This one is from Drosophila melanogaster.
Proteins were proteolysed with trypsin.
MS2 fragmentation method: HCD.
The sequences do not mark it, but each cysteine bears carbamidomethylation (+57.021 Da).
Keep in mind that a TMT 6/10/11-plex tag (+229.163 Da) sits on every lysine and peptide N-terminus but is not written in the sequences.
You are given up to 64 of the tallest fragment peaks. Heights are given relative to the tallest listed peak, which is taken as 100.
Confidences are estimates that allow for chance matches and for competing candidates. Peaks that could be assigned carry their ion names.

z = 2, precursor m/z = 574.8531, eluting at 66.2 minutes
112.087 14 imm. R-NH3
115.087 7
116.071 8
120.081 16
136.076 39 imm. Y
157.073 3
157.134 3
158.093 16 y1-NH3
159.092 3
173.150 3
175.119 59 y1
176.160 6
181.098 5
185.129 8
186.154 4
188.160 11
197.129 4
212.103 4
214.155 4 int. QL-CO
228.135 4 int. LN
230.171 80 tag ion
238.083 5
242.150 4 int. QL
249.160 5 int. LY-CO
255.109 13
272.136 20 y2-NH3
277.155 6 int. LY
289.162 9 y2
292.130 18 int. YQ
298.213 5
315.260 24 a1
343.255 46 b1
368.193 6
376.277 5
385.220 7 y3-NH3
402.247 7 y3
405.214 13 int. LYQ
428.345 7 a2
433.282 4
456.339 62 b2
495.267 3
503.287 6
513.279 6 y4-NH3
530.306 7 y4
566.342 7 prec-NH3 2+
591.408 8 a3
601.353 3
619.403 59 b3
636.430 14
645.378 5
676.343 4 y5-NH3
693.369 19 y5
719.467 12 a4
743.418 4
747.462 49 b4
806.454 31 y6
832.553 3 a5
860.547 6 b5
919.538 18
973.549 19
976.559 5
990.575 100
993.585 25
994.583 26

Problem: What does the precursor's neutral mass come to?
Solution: By the relation M = (m/z − 1.00728) × 2, M is 1147.692 Da.

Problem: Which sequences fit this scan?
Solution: LLYQLNR
Confidence: confident

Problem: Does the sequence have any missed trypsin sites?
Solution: None.

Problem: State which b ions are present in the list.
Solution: b1, b2, b3, b4 and b5.

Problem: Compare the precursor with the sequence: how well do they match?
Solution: By calculation the m/z is 574.8531, which means an error of 0.0 ppm.